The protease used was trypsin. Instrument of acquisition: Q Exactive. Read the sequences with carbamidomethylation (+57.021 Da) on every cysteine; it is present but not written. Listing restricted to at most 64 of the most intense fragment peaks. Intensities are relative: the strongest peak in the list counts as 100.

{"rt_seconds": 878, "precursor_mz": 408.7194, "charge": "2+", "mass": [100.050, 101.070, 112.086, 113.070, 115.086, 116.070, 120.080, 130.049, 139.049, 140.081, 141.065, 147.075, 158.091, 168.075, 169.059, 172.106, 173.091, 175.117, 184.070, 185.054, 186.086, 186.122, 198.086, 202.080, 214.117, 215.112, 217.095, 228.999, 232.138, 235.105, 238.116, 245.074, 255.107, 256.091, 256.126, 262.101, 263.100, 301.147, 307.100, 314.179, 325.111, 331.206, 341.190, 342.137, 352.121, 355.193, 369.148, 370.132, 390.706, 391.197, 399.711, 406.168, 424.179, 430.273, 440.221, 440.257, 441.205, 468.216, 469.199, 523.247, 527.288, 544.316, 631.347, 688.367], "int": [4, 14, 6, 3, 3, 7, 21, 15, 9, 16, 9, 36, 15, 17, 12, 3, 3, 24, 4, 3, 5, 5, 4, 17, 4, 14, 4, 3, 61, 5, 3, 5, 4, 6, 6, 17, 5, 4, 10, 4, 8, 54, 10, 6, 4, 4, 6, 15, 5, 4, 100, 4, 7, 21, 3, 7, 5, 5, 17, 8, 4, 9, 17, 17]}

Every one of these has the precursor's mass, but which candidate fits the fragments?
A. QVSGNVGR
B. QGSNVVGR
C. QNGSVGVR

(B)
b and y ions that find a matching peak: 4 for A, 8 for B and 4 for C.

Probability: 99%
Matched peaks:
y1 175.117
y2 232.138
y3 331.206
y4 430.273
y5 544.316
y6 631.347
y7 688.367
b2 186.086
y2-NH3 215.112
y3-NH3 314.179
y5-NH3 527.288
b2-H2O 168.075
b2-NH3 169.059
b3-H2O 255.107
b3-NH3 256.091
b4-H2O 369.148
b4-NH3 370.132
b5-H2O 468.216
b5-NH3 469.199
a1 101.070
a2 158.091
precursor-H2O++ 399.711
internal-SN-H2O 184.070
internal-NV-CO 186.122
internal-SN 202.080
internal-NV 214.117
internal-SNV 301.147
imm. R-NH3 112.086